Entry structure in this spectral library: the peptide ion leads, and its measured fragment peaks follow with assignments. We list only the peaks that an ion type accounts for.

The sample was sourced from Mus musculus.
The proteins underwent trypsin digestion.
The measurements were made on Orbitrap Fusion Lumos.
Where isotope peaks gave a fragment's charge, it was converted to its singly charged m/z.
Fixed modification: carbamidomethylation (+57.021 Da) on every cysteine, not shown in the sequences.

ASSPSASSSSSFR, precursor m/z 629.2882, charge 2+
> 158.092 <11> = y1-NH3
> 159.077 <10> = b2
> 175.119 <30> = y1
> 218.113 <9> = a3
> 228.097 <11> = b3-H2O
> 325.148 <10> = b4-H2O
> 343.161 <9> = b4
> 449.206 <10> = y9-H2O²⁺
> 496.246 <9> = y4
> 506.739 <67> = y10²⁺
> 541.252 <33> = y11-H2O²⁺
> 550.253 <12> = y11²⁺
> 583.287 <18> = y5
> 757.348 <100> = y7
> 828.387 <79> = y8
> 897.405 <18> = y9-H2O
> 915.416 <94> = y9
> 994.457 <8> = y10-H2O
> 1012.466 <81> = y10
> 1099.497 <16> = y11
How sure: 99%

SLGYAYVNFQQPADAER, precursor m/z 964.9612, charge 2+
> 173.128 <11> = a2
> 175.118 <9> = y1
> 193.097 <6> = internal GY-CO
> 201.123 <8> = b2
> 207.112 <2> = internal YA-CO
> 221.092 <4> = internal GY
> 235.107 <4> = internal YA
> 235.145 <1> = internal YV-CO
> 240.133 <2> = b3-H2O
> 257.123 <1> = internal QQ
> 258.145 <13> = b3
> 263.138 <2> = internal YV
> 284.125 <2> = internal PAD
> 292.130 <9> = internal GYA
> 304.163 <2> = y2
> 334.177 <2> = internal LGY
> 358.175 <2> = y3-NH3
> 375.198 <30> = y3
> 393.213 <9> = a4
> 398.170 <2> = internal YAY
> 403.200 <7> = b4-H2O
> 421.209 <4> = b4
> 455.192 <2> = internal GYAY
> 464.251 <6> = a5
> 474.236 <14> = b5-H2O
> 484.208 <2> = internal PADAE
> 490.228 <5> = y4
> 492.246 <7> = b5
> 561.264 <3> = y5
> 627.312 <3> = a6
> 637.300 <7> = b6-H2O
> 641.293 <7> = y6-NH3
> 655.308 <3> = b6
> 658.317 <62> = y6
> 754.373 <2> = b7
> 768.363 <3> = y7-H2O
> 769.350 <10> = y7-NH3
> 786.375 <18> = y7
> 851.395 <1> = b8-NH3
> 896.424 <2> = y8-H2O
> 897.409 <10> = y8-NH3
> 914.434 <25> = y8
> 1015.495 <2> = b9
> 1061.503 <36> = y9
> 1126.529 <1> = b10-NH3
> 1158.520 <12> = y10-NH3
> 1175.545 <100> = y10
> 1257.589 <5> = y11-NH3
> 1274.614 <66> = y11
> 1420.657 <5> = y12-NH3
> 1437.678 <61> = y12
> 1508.715 <38> = y13
> 1728.799 <8> = y15
How sure: 99%